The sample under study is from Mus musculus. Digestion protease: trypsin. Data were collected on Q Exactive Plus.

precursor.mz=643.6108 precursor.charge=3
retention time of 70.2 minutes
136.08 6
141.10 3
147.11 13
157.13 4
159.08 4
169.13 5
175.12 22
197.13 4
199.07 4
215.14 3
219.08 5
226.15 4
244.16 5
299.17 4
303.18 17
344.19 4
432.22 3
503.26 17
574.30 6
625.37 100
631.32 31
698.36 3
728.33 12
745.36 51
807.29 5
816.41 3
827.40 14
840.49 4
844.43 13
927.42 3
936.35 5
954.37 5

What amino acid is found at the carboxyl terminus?
The residue is arginine (R).

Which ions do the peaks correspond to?
175.12 is y1, 303.18 is y2, 432.22 is y3, 503.26 is y4, 574.30 is y5, 631.32 is y6, 745.36 is y7, 844.43 is y8, 219.08 is b2, 954.37 is b9, 728.33 is y7-NH3, 827.40 is y8-NH3, 807.29 is b8-H2O, 936.35 is b9-H2O, 159.08 is internal GT

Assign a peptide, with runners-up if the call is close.
1. M(ox)AGTMETSEMVNGAAEQR | highly likely
2. MAGTM(ox)ETSEMVNGAAEQR | less likely

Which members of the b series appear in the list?
b2 and b9.

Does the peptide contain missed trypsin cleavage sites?
Zero.

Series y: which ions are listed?
y1, y2, y3, y4, y5, y6, y7 and y8.